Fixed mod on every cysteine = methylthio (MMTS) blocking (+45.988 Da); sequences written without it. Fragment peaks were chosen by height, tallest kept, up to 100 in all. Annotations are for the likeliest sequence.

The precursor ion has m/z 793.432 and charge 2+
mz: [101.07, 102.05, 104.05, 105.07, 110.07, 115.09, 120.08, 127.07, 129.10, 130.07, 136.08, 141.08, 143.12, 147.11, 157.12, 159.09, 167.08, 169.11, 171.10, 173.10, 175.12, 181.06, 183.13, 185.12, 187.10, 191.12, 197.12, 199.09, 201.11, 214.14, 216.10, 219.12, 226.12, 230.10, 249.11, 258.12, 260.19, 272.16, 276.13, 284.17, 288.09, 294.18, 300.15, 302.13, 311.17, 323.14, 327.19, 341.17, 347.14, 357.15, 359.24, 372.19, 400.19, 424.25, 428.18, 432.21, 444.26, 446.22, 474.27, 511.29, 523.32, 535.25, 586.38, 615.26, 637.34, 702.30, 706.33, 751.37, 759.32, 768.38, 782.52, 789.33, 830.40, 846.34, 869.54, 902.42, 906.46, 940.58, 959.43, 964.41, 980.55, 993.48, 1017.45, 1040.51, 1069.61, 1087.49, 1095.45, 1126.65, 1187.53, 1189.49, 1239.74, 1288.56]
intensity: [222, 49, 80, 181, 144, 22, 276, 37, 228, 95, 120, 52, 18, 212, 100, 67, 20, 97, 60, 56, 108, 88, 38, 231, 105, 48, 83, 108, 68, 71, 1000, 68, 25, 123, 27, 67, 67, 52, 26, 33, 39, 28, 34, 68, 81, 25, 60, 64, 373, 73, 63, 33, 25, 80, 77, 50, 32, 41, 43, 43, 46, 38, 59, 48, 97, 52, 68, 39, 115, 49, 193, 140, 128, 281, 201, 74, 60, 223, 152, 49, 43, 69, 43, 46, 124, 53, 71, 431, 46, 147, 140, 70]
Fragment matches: 147.11 (y1 +K), 260.19 (y2 +L), 782.52 (y7), 869.54 (y8 +S), 940.58 (y9 +A), 1069.61 (y10 +E), 1126.65 (y11 +G), 1239.74 (y12 +L), 216.10 (b2 +SQ), 347.14 (b3 +M), 300.15 (internal LGE), 311.17 (internal PVN), 523.32 (internal PVNIV), 101.07 (Imm-Q), 102.05 (Imm-E), 104.05 (Imm-M)
Putative IDs:
- SQMLGEASPVNIVLK [99%]
Formula: C69H120N18O22S
Theoretical neutral mass: 1584.8545 Da
Cleavages seen: 9 of 14
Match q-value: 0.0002
From protein: phosphatidylinositol-3,4,5-trisphosphate 5-phosphatase (INPP5D, A0A8V0ZTL7)
Location: 249-263
Species: Gallus gallus
Neutral mass: 1584.849 Da

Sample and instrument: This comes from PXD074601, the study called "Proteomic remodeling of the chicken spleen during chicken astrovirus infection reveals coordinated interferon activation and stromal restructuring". Biological source: Gallus gallus. The sample: strain: specific-pathogen-free White Leghorn; material: spleen; time: 4 days post-infection. Proteins were cut into peptides with trypsin. Acquisition was done on Q Exactive.